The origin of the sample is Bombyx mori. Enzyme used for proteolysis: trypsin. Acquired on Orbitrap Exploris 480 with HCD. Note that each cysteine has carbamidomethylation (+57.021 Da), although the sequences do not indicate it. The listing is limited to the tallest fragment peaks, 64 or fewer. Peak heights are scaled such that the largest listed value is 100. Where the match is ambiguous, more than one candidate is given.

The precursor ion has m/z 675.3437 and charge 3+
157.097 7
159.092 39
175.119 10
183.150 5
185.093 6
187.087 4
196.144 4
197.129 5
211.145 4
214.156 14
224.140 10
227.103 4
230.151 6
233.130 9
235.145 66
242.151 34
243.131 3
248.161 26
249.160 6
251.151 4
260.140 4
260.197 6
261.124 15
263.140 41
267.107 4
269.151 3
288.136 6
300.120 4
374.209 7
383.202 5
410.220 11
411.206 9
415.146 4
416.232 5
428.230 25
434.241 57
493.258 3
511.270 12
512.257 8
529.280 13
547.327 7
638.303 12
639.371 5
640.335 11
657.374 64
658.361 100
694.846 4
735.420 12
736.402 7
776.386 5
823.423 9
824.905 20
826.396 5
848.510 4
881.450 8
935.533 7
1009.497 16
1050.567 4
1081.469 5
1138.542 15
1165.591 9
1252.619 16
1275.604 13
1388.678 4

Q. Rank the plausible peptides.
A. VYLPYLHEWSSNSSTLK
Estimated confidence: 0.99
Alternative assignments: none

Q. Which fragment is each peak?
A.
- 159.09: immonium W
- 235.15: a2
- 260.20: y2
- 263.14: b2
- 374.21: internal YLP
- 511.27: internal PYLH
- 638.30: y11^2
- 694.85: y12^2
- 776.39: y13^2
- 823.42: y8
- 824.91: y14^2
- 826.40: internal PYLHEW
- 881.45: y15^2
- 1009.50: y9
- 1138.54: y10
- 1275.60: y11
- 1388.68: y12

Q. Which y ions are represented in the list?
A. y2, y8, y9, y10, y11, y12, y13, y14 and y15.

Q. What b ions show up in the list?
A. b2.

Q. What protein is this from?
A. Tumor susceptibility gene 101 protein (A0A8R1WI02), residues 109 to 125; the same sequence is also encoded elsewhere (other genes: 1).

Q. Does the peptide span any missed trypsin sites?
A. Zero missed sites.